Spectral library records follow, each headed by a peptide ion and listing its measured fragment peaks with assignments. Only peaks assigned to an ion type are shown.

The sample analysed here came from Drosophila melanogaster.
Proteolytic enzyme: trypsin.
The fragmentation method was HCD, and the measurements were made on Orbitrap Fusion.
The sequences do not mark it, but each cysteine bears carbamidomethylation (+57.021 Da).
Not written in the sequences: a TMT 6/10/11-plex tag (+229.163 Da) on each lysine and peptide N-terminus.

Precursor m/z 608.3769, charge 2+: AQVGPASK
- 230.1696 = 100 "whole tag"
- 429.2653 = 56 "b2"
- 688.4186 = 52 "y5"
- 376.2752 = 36 "y1"
- 301.2065 = 25 "b1"
- 631.3969 = 25 "y4"
- 528.3331 = 21 "b3"
- 787.4862 = 20 "y6"
- 585.3550 = 20 "b4"
- 463.3087 = 14 "y2"
- 500.3409 = 13 "a3"
- 401.2718 = 9 "a2"
- 273.2115 = 8 "a1"
- 915.5475 = 7 "y7"
- 753.4485 = 6 "b6"
- 898.5163 = 5 "y7-NH3"
- 725.4507 = 4 "a6"
ID confidence: 99%